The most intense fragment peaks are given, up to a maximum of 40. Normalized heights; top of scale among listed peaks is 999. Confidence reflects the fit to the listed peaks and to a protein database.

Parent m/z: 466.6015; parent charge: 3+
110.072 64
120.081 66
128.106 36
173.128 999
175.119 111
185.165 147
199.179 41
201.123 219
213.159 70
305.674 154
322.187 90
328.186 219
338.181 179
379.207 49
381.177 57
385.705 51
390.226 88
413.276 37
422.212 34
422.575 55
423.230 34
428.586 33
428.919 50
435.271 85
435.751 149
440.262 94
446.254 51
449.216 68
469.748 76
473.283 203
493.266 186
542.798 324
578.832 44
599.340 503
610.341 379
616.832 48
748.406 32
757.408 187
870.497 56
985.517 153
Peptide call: SIIVDLFHGQLR
Reliability: 0.99
Lower-ranked matches: none close
Modified residues: none
Elemental formula: C64H104N18O17
Calculated mass: 1396.7827 Da
Error: -0.0 ppm
Measured neutral mass: 1396.783 Da
Order not shown by the fragments: S1-I2, G9-L11
Explained peaks:
110.072 64 immonium H
120.081 66 immonium F
128.106 36 n/a
173.128 999 a2
175.119 111 y1
185.165 147 int. IV-CO
199.179 41 n/a
201.123 219 b2
213.159 70 int. IV
305.674 154 y5++
322.187 90 n/a
328.186 219 int. IVD
338.181 179 n/a
379.207 49 y6++
381.177 57 n/a
385.705 51 n/a
390.226 88 n/a
413.276 37 b4
422.212 34 n/a
422.575 55 n/a
423.230 34 n/a
428.586 33 n/a
428.919 50 n/a
435.271 85 n/a
435.751 149 y7++
440.262 94 n/a
446.254 51 n/a
449.216 68 n/a
469.748 76 n/a
473.283 203 y4
493.266 186 y8++
542.798 324 y9++
578.832 44 n/a
599.340 503 y10++
610.341 379 y5
616.832 48 n/a
748.406 32 n/a
757.408 187 y6
870.497 56 y7
985.517 153 y8

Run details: Recorded for this sample: run type: standard. Fragmentation: HCD. Source: synthetic peptides.